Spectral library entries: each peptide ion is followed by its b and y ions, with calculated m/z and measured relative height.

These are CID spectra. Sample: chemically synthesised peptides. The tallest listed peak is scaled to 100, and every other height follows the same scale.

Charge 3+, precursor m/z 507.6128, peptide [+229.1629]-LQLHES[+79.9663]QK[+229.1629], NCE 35
336.170:2 [y3²⁺]
343.254:23 [b1]
361.232:50 [b4²⁺]
376.276:26 [y1]
400.691:2 [y4²⁺]
425.753:78 [b5²⁺]
469.221:100 [y5²⁺]
471.313:14 [b2]
525.763:3 [y6²⁺]
573.281:51 [b7²⁺]
584.397:44 [b3]
589.792:3 [y7²⁺]
671.333:8 [y3]
721.456:21 [b4]
800.375:2 [y4]
850.498:1 [b5]

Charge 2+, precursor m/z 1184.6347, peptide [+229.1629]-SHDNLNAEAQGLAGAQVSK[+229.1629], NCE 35
376.276:21 [y1]
454.261:8 [b2]
463.308:41 [y2]
530.322:2 [y9²⁺]
562.376:31 [y3]
569.288:96 [b3]
591.291:2 [b9²⁺]
594.351:2 [y10²⁺]
629.869:3 [y11²⁺]
655.320:5 [b10²⁺]
683.331:43 [b4]
690.435:24 [y4]
694.391:2 [y12²⁺]
740.373:5 [b12²⁺]
761.472:21 [y5]
775.892:4 [b13²⁺]
786.931:9 [y14²⁺]
796.415:39 [b5]
804.402:6 [b14²⁺]
818.493:80 [y6]
839.921:42 [b15²⁺]
843.473:5 [y15²⁺]
889.530:88 [y7]
900.494:2 [y16²⁺]
903.950:3 [b16²⁺]
910.458:53 [b6]
953.484:10 [b17²⁺]
958.008:2 [y17²⁺]
981.495:43 [b7]
997.000:4 [b18²⁺]
1002.615:25 [y8]
1026.537:28 [y18²⁺]
1059.636:93 [y9]
1110.538:100 [b8]
1187.695:7 [y10]
1258.732:87 [y11]
1309.633:61 [b10]
1366.655:22 [b11]
1387.774:39 [y12]
1458.811:34 [y13]
1479.739:51 [b12]
1550.776:41 [b13]
1572.854:39 [y14]
1607.797:10 [b14]
1678.835:21 [b15]
1685.938:12 [y15]
1799.981:61 [y16]
1806.893:16 [b16]
1905.962:17 [b17]
1915.008:13 [y17]
1992.994:5 [b18]

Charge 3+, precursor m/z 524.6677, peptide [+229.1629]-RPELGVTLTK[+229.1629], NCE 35
188.642:1 [y1²⁺]
295.707:1 [y3²⁺]
306.687:22 [b3²⁺]
346.231:1 [y4²⁺]
363.229:5 [b4²⁺]
376.276:34 [y1]
386.271:4 [b1]
391.740:22 [b5²⁺]
441.274:25 [b6²⁺]
477.323:100 [y2]
483.324:26 [b2]
491.798:57 [b7²⁺]
548.340:41 [b8²⁺]
590.407:41 [y3]
593.866:1 [y9²⁺]
598.864:18 [b9²⁺]
612.367:2 [b3]
691.455:37 [y4]
725.451:2 [b4]
782.472:5 [b5]
790.524:3 [y5]
847.545:5 [y6]
881.541:10 [b6]
960.629:3 [y7]
982.588:5 [b7]
1095.672:1 [b8]

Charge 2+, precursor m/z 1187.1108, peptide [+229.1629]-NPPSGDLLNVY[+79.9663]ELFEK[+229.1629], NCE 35
344.213:6 [b1]
376.276:7 [y1]
441.266:2 [b2]
505.318:4 [y2]
625.351:1 [b4]
652.387:5 [y3]
675.831:2 [y8²⁺]
682.372:1 [b5]
732.373:2 [y9²⁺]
765.471:6 [y4]
788.915:2 [y10²⁺]
797.399:21 [b6]
874.939:2 [y12²⁺]
894.513:3 [y5]
910.483:8 [b7]
918.455:2 [y13²⁺]
966.982:11 [y14²⁺]
1015.508:43 [y15²⁺]
1023.567:10 [b8]
1137.610:100 [b9]
1236.679:8 [b10]
1350.654:9 [y8]
1463.739:5 [y9]
1479.708:3 [b11]
1576.823:17 [y10]
1608.751:3 [b12]
1691.849:3 [y11]
1721.835:1 [b13]
1748.871:3 [y12]
1835.903:4 [y13]
1868.903:2 [b14]
1932.956:5 [y14]
1997.946:4 [b15]

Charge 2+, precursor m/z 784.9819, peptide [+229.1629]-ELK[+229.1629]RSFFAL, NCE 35
359.213:10 [b1]
472.297:17 [b2]
493.332:12 [b4²⁺]
497.276:2 [y4]
536.848:3 [b5²⁺]
549.337:6 [y7²⁺]
584.308:1 [y5]
605.879:37 [y8²⁺]
610.382:21 [b6²⁺]
683.916:63 [b7²⁺]
719.435:100 [b8²⁺]
740.409:10 [y6]
829.555:6 [b3]
1097.667:6 [y7]
1210.751:9 [y8]
1219.756:1 [b6]

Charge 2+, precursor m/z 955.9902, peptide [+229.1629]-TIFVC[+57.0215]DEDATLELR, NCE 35
288.203:12 [y2]
331.218:15 [b1]
417.246:4 [y3]
444.302:25 [b2]
530.330:2 [y4]
591.370:42 [b3]
631.377:5 [y5]
690.439:37 [b4]
702.414:100 [y6]
817.441:14 [y7]
850.469:11 [b5]
946.484:89 [y8]
965.496:38 [b6]
1061.511:13 [y9]
1094.539:16 [b7]
1209.566:91 [b8]
1221.542:43 [y10]
1280.603:12 [b9]
1320.610:35 [y11]
1381.651:9 [b10]
1467.678:52 [y12]
1494.735:6 [b11]
1580.762:23 [y13]
1623.777:26 [b12]
1736.861:6 [b13]

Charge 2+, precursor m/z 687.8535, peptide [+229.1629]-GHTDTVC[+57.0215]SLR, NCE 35
287.192:8 [b1]
288.203:3 [y2]
371.190:6 [b5²⁺]
375.235:3 [y3]
420.724:5 [b6²⁺]
424.251:10 [b2]
425.708:2 [y7²⁺]
500.740:7 [b7²⁺]
525.298:5 [b3]
535.266:23 [y4]
544.256:5 [b8²⁺]
600.798:4 [b9²⁺]
634.334:8 [y5]
640.325:96 [b4]
735.382:100 [y6]
741.373:7 [b5]
840.441:15 [b6]
850.409:12 [y7]
951.456:18 [y8]
1000.472:6 [b7]
1087.504:3 [b8]
1088.515:12 [y9]
1200.588:8 [b9]

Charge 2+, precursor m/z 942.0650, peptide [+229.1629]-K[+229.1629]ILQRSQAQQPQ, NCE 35
587.428:9 [b1]
592.898:2 [b6²⁺]
648.855:4 [y11²⁺]
656.927:5 [b7²⁺]
692.445:5 [b8²⁺]
699.342:1 [y6]
700.512:7 [b2]
756.475:34 [b9²⁺]
813.596:4 [b3]
820.504:100 [b10²⁺]
869.030:14 [b11²⁺]
1070.534:4 [y9]
1097.756:4 [b5]
1183.618:5 [y10]
1184.788:4 [b6]
1296.702:9 [y11]
1312.847:3 [b7]
1383.884:5 [b8]
1511.942:8 [b9]
1640.001:10 [b10]